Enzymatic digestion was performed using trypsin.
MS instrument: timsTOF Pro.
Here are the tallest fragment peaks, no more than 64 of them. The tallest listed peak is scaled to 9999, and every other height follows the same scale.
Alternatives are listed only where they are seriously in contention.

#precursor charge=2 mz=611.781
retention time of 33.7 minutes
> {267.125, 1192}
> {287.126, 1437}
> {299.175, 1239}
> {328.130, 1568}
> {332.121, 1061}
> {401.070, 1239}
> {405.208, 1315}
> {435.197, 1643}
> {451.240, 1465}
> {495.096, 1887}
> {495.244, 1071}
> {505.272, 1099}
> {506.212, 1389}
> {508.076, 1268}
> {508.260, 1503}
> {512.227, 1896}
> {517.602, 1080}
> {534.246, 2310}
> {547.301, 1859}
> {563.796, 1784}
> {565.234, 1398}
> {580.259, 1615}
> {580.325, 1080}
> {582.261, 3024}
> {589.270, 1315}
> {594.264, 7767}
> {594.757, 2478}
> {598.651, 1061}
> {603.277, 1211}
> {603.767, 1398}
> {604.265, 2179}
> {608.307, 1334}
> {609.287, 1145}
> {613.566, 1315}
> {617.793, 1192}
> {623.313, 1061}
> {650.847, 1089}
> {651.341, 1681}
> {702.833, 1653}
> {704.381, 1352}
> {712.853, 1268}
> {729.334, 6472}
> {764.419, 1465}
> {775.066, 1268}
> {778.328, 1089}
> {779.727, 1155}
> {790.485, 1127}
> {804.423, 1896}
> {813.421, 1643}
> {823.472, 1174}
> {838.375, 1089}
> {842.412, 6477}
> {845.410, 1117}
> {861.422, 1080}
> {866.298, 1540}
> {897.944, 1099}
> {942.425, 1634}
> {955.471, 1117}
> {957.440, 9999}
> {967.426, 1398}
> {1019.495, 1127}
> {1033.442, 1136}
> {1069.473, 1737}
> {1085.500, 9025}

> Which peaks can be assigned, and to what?
y3 435.197, y4 582.261, y5 729.334, y6 842.412, y7 957.440, y8 1085.500, y4-NH3 565.234, y8-H2O++ 534.246, parent-NH3++ 603.277

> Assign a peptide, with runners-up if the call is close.
HQDLFFMER
How sure: almost certain, 99%

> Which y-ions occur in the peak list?
y3, y4, y5, y6, y7 and y8.

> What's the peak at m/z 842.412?
m/z: 842.412 | Ion: y6 | Description: the last 6 residues (LFFMER), charge 1+